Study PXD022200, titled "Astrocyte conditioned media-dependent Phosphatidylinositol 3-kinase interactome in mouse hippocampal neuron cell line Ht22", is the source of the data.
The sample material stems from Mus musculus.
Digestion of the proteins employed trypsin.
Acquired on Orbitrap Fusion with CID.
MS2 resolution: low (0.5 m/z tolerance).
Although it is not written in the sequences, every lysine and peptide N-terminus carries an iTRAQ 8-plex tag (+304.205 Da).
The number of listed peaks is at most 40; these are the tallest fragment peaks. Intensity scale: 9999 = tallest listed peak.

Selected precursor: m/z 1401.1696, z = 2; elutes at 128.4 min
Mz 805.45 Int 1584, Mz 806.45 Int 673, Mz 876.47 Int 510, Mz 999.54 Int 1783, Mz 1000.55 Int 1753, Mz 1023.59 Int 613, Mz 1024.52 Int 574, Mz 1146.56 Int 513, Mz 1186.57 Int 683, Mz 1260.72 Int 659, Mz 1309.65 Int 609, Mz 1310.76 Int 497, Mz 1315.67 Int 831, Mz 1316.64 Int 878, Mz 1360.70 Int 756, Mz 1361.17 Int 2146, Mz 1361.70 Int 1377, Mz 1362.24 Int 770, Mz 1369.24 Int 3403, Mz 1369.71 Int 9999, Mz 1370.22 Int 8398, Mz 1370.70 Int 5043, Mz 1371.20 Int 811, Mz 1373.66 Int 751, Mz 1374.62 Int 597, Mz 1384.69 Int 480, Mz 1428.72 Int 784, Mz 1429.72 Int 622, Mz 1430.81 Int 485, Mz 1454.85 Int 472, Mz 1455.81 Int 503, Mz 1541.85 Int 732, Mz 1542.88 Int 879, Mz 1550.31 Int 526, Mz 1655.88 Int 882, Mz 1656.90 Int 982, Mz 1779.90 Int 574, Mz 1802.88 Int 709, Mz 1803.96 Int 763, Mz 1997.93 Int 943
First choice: EQQN[Deamidated]AFYEILNM[Oxidation]PNLNEEQR
Chance of being right: 45%
Other possibilities: EQQ[Deamidated]NAFYEILNM[Oxidation]PNLNEEQR, probability 20%; EQ[Deamidated]QNAFYEILNM[Oxidation]PNLNEEQR, probability 20%
Protein's organism: Staphylococcus aureus
Explained peaks, assuming the first:
- y8, 999.54
- y9, 1146.56
- y10, 1260.72
- y11, 1373.66
- b4, 805.45
- b5, 876.47
- b6, 1023.59
- b7, 1186.57
- b8, 1315.67
- b9, 1428.72
- b10, 1541.85
- b11, 1655.88
- b12, 1802.88
- b4 isotope, 806.45
- y11 isotope, 1374.62
- b9 isotope, 1429.72
- b10 isotope, 1542.88
- b11 isotope, 1656.90
- b12 isotope, 1803.96